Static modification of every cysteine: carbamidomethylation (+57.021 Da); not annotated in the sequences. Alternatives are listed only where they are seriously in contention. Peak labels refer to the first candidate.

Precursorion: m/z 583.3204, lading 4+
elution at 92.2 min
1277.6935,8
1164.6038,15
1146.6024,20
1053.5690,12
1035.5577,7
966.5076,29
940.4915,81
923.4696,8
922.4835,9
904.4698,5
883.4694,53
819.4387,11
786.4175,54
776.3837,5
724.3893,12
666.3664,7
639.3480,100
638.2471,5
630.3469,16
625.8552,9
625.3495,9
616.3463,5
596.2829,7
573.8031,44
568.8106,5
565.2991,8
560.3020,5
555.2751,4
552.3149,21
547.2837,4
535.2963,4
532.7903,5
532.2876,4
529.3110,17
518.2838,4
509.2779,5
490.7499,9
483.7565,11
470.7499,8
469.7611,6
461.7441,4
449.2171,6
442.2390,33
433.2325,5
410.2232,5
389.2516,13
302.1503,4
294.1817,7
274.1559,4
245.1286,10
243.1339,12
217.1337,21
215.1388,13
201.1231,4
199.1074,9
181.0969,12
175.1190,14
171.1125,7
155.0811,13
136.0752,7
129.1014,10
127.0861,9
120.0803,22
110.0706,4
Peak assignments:
* 175.1190 = y1
* 389.2516 = y3
* 552.3149 = y4
* 639.3480 = y5
* 786.4175 = y6
* 883.4694 = y7
* 442.2390 = y7²⁺
* 940.4915 = y8
* 470.7499 = y8²⁺
* 1053.5690 = y9
* 243.1339 = b2
* 819.4387 = b7
* 410.2232 = b7²⁺
* 966.5076 = b8
* 483.7565 = b8²⁺
* 532.2876 = b9²⁺
* 1164.6038 = b10
* 1277.6935 = b11
* 433.2325 = y7-H2O²⁺
* 922.4835 = y8-H2O
* 923.4696 = y8-NH3
* 461.7441 = y8-H2O²⁺
* 1035.5577 = y9-H2O
* 518.2838 = y9-H2O²⁺
* 625.3495 = y11-H2O²⁺
* 1146.6024 = b10-H2O
* 573.8031 = b10-H2O²⁺
* 630.3469 = b11-H2O²⁺
* 215.1388 = a2
* 127.0861 = int(GP-CO)
* 155.0811 = int(GP)
* 171.1125 = int(IG)
* 181.0969 = int(PT-H2O)
* 199.1074 = int(PT)
* 217.1337 = int(FP-CO)
* 245.1286 = int(FP)
* 302.1503 = int(GPF)
* 449.2171 = int(PHDV)
* 596.2829 = int(PHDVF)
* 110.0706 = immonium H
* 120.0803 = immonium F
* 136.0752 = immonium Y
* 532.7903 = b9²⁺ iso1
* 625.8552 = y11-H2O²⁺ iso1
Candidates, best first:
1. LEKPHDVFPTIIGPFSYTLR, confident
PTMs: none
Error: +2.3 ppm
Intensity explained: 86%
Species: Toxoplasma gondii
Measured neutral mass: 2329.252 Da
Order not shown by the fragments: L1-E2, K3-V7, T18-L19

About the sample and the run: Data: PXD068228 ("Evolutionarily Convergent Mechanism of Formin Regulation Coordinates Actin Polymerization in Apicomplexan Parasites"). Sample: Toxoplasma gondii ME49. Recorded for this sample: strain: ME49; extract: in-gel tryptic digest. Digestion protease: trypsin. Acquisition instrument: Orbitrap Eclipse.